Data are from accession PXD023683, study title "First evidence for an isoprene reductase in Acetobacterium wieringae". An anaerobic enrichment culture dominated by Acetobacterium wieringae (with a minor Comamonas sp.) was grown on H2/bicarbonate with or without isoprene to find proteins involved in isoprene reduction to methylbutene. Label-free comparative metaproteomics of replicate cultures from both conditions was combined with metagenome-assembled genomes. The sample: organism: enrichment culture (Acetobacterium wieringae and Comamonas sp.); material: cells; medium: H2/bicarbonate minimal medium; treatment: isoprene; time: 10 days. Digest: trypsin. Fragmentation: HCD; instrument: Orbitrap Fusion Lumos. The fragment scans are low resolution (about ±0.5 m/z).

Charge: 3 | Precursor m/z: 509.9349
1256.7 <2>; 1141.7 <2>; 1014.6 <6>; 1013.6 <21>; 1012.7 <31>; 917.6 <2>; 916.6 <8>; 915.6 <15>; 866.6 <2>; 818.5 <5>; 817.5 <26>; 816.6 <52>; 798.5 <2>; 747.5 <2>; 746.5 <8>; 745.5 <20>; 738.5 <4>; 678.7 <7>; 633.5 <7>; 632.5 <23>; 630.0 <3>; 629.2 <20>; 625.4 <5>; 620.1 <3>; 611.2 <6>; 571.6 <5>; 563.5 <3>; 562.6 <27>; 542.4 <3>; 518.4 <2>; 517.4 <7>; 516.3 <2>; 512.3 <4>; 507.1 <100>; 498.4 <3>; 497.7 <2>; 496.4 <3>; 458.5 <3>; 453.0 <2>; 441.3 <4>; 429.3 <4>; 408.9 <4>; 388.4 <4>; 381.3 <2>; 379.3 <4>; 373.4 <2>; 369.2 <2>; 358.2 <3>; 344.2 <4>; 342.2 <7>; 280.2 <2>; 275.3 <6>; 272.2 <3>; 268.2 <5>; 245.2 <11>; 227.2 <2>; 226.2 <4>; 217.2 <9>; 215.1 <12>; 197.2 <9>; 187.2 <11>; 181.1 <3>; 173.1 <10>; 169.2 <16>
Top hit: GDVDEPVAIDEIKK
Match probability: 99%
Alternative assignments: none in contention
Modifications: none
Elemental formula: C66H110N16O25
Monoisotopic mass: 1526.7828 Da
Mass error: +0.0 ppm
Explained intensity: 66%
Neutral mass: 1526.783 Da
Order not shown by the fragments: G1-D2
Fragment assignments:
y9^2	507.1
y7	816.6
y9	1012.7
y7 M+1	817.5
y5	632.5
y9 M+1	1013.6
y11^2	629.2
y6	745.5
y8	915.6
b2	173.1
y6 M+1	746.5
y8 M+1	916.6
y5 M+1	633.5
y12^2	678.7
y4	517.4
y2	275.3
y10^2	571.6
y3	388.4
y7^2	408.9
b3	272.2
y8^2	458.5
b5	516.3
y6^2	373.4
y4 M+1	518.4
y10	1141.7
y11	1256.7